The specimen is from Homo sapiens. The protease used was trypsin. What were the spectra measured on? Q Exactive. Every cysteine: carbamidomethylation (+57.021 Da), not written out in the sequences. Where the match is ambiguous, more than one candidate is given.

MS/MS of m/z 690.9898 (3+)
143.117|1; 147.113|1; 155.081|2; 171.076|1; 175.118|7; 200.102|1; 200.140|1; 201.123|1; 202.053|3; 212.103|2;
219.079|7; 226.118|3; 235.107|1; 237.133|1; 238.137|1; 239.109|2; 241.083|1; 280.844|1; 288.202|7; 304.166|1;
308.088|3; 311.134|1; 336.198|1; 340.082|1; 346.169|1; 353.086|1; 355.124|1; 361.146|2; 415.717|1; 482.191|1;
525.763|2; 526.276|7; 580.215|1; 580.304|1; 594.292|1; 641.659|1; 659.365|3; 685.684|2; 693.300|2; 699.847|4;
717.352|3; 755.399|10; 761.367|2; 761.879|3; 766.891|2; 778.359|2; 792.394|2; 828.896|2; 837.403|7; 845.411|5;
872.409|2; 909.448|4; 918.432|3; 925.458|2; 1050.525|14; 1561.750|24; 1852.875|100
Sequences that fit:
- AM[+15.9949]YQYRPQNEDELELR (confidence 90%)
Backbone bonds with an ion: 7 of 15; Protein match: Vinexin (SORBS3, O60504); Protein positions: 619-634; Stretches of unproven order: A1-M2, R6-D11, E12-E14
Peak annotations: 175.12 [y1], 288.20 [y2], 659.37 [y5], 699.85 [y11(2+)], 1561.75 [y12], 845.41 [y13(2+)], 1852.88 [y14], 219.08 [b2], 918.43 [y14-17(2+)], 155.08 [b2-64], 226.12 [PQ internal]